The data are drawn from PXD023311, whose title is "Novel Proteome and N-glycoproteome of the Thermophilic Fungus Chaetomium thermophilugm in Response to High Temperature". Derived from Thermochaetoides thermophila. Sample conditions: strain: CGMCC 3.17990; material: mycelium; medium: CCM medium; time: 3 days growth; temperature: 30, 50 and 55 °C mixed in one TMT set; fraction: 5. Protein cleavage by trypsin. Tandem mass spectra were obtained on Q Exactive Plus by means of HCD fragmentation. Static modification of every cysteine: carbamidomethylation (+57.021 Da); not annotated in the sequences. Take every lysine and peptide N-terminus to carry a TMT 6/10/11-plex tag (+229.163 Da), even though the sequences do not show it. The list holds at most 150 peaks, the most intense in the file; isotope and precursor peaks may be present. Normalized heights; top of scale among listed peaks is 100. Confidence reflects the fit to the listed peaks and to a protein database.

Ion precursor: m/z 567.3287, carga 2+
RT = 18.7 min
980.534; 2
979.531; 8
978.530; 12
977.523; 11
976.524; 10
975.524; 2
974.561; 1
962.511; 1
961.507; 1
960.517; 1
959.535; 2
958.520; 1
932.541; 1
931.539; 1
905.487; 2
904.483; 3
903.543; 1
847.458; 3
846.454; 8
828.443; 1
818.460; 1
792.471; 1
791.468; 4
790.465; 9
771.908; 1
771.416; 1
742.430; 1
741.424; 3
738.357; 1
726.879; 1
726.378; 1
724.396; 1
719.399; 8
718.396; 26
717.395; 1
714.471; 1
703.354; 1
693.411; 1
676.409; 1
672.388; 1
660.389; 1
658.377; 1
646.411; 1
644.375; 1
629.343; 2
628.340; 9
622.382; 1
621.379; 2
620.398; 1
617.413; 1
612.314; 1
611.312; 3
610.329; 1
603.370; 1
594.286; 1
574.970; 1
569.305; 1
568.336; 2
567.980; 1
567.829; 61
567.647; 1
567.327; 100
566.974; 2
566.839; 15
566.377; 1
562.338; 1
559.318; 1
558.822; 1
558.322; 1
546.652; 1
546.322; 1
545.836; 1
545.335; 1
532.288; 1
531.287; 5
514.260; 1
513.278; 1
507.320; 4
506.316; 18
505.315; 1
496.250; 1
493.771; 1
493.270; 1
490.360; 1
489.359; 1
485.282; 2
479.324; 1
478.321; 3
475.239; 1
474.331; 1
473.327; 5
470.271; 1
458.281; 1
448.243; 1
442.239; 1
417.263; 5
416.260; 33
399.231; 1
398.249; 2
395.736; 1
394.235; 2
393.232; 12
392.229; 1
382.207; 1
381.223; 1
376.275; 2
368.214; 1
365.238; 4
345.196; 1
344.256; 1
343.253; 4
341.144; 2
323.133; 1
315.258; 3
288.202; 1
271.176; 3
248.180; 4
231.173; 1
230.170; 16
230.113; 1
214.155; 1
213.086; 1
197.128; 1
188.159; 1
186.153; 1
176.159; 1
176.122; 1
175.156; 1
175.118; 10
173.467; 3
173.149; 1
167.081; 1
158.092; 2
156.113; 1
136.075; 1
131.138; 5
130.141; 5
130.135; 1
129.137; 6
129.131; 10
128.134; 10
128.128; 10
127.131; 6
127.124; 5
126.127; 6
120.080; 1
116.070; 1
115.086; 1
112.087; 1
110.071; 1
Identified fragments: y1 +R (175.12), y2 +L (288.20), y3 +Q (416.26), y4 +N[Deamidated] (531.29), y5 +P (628.34), y6 +L (741.42), b1 +Y (393.23), b2 +L (506.32), b3 +P (603.37), b4 +N[Deamidated] (718.40), b5 +Q (846.45), b6 +L (959.54), y1-NH3 (158.09), y2-NH3 (271.18), y3-H2O (398.25), y3-NH3 (399.23), y4-H2O (513.28), y4-NH3 (514.26), y5-NH3 (611.31), y6-NH3 (724.40), b5-H2O (828.44), a1 (365.24), a2 (478.32), a5 (818.46), a6 (931.54), p-H2O(2+) (558.32), p(2+) (567.33), int(PN[Deamidated]) (213.09), int(PN[Deamidated]Q) (341.14), Imm-R-NH3 (112.09), Imm-Y (136.08), whole tag (230.17), reporter (126.13), reporter (127.12), reporter (127.13), reporter (128.13), reporter (128.13), reporter (129.13), reporter (129.14), reporter (130.14), reporter (130.14), reporter (131.14), y1 M+1 (176.12), whole tag M+1 (231.17), b1 M+1 (394.24), y3 M+1 (417.26), a2 M+1 (479.32), b2 M+1 (507.32), y4 M+1 (532.29), p-H2O(2+) M+1 (558.82), p(2+) M+1 (567.83), p(2+) M+2 (568.34), y5-NH3 M+1 (612.31), y5 M+1 (629.34), b4 M+1 (719.40), y6 M+1 (742.43), b5 M+1 (847.46), a6 M+1 (932.54)
Peptide call: YLPN[Deamidated]QLR
How sure: 99%
Formula: C49[13C]4H85N12[15N]O14 | Monoisotopic mass: 1132.6443 Da | Explained intensity: 74% | Bonds covered: 6 of 6 | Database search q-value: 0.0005 | Protein: homogentisate 1,2-dioxygenase (CTHT_0044520, G0S946) | Position in protein: 104-110 | Species: Chaetomium thermophilum | Stretches of unproven order: none